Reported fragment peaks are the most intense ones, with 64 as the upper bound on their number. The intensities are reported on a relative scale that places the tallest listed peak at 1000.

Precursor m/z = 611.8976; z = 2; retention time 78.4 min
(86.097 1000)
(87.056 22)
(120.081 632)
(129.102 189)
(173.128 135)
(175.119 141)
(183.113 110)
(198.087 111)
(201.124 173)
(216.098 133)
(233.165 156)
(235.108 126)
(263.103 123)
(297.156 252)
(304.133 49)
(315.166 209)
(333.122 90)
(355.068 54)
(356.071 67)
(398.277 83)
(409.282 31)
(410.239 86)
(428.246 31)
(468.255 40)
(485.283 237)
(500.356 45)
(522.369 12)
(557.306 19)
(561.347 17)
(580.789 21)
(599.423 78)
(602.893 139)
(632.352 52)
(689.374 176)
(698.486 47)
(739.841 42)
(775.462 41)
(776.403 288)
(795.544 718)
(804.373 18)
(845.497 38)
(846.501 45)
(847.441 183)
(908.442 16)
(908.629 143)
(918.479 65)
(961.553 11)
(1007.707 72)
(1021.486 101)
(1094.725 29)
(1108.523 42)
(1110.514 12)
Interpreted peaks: 175.119 (y1 +R), 500.356 (y4 +ILV), 599.423 (y5 +V), 698.486 (y6 +V), 795.544 (y7 +P), 398.277 (y7^2+), 908.629 (y8 +L), 1007.707 (y9 +V), 1094.725 (y10 +S), 216.098 (b2 +QS), 315.166 (b3 +V), 428.246 (b4 +L), 198.087 (b2-18), 297.156 (b3-18), 410.239 (b4-18), 602.893 (parent-18^2+), 409.282 (internal VLPV), 522.369 (internal PVVIL), 86.097 (L/I immonium)
Best candidate: QSVLPVVILVR (0.99)
Modified residues: none
Molecular formula: C57H103N15O14
Neutral mass: 1221.781 Da

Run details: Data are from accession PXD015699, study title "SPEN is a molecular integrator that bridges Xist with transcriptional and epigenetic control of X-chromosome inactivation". The material is from Mus musculus. Nuclear extracts from 50 million cells, sonication and Benzonase digestion, overnight GFP-trap magnetic agarose immunoprecipitation, five washes. Experimental condition: material: nuclear extract; extract: GFP-trap immunoprecipitate. Protein cleavage by trypsin. Recorded with HCD fragmentation (instrument: Q Exactive HF-X).